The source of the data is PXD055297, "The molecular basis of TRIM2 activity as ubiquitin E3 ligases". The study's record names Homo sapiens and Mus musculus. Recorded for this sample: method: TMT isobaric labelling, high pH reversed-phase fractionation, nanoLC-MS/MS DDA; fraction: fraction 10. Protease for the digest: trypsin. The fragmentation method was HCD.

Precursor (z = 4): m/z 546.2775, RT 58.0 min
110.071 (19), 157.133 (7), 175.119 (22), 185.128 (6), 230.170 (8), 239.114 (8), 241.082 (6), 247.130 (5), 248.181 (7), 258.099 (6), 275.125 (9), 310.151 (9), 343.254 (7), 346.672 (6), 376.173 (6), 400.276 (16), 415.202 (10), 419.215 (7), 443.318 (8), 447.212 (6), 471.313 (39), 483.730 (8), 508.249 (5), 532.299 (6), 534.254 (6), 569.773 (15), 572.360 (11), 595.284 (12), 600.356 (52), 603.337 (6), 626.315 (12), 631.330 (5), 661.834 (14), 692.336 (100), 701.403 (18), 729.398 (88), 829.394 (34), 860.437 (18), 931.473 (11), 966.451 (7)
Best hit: [TMT6plex]-LGAEEMALATHHPSAFDR
How sure: 0.99
Monoisotopic mass: 2181.0840 Da | Precursor mass error: -1.4 ppm | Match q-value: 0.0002 | Residues the ladder does not order: A15-D17
Fragment annotation:
* 175.119 = y1 +R
* 508.249 = y4 +AFD
* 595.284 = y5 +S
* 692.336 = y6 +P
* 346.672 = y6++
* 829.394 = y7 +H
* 415.202 = y7++
* 966.451 = y8 +H
* 483.730 = y8++
* 534.254 = y9++ +T
* 569.773 = y10++ +A
* 626.315 = y11++ +L
* 661.834 = y12++ +A
* 343.254 = b1 +[TMT6plex]-L
* 400.276 = b2 +G
* 471.313 = b3 +A
* 600.356 = b4 +E
* 729.398 = b5 +E
* 860.437 = b6 +M
* 931.473 = b7 +A
* 443.318 = a3
* 572.360 = a4
* 701.403 = a5
* 157.133 = int AL-CO
* 185.128 = int AL
* 239.114 = int TH
* 247.130 = int HH-CO
* 275.125 = int HH
* 310.151 = int ATH
* 376.173 = int THH
* 447.212 = int ATHH
* 110.071 = H immonium
* 230.170 = cleaved tag